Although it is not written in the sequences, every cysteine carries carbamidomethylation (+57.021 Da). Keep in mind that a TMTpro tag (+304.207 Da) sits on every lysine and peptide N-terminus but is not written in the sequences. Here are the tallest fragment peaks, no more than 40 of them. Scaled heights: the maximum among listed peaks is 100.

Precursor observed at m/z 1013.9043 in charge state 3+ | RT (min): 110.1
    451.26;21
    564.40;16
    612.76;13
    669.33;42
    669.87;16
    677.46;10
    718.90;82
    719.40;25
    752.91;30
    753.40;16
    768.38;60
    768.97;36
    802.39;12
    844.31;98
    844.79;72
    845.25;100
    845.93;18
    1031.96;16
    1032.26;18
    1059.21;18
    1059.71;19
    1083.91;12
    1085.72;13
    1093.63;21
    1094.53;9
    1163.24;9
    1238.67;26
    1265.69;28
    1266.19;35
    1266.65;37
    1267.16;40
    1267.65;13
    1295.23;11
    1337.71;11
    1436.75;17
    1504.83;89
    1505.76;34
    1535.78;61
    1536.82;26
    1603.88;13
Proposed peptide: LRCDFEVLVVPWQNSSQLLK
Estimated confidence: 90%
Competing matches: none close
Modifications: only the fixed ones; Mass error: +1.3 ppm; Matched intensity: 48%; Bonds covered: 8 of 19; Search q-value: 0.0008; Observed mass: 3038.691 Da
Ion assignments: 451.26 y1+, 564.40 y2+, 612.76 b7++, 669.33 b8++, 677.46 y3+, 718.90 b9++, 752.91 y10++, 768.38 b10++, 802.39 y11++, 1093.63 y7+, 1094.53 y7+ M+1, 1238.67 b18++, 1295.23 b19++, 1337.71 b8+, 1436.75 b9+, 1504.83 y10+, 1505.76 y10+ M+1, 1535.78 b10+, 1536.82 b10+ M+1, 1603.88 y11+

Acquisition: The sample derives from Macaca mulatta. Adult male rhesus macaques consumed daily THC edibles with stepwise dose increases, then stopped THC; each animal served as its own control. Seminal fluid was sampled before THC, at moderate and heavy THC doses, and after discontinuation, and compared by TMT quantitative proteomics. Conditions of this sample: run type: fraction series; material: seminal fluid; mixed conditions: pre-THC, moderate THC, heavy THC and post-discontinuation samples plus pooled reference. Enzyme: trypsin. Mass spectrometer used: Orbitrap Fusion. MS2 resolution: low (0.5 m/z tolerance).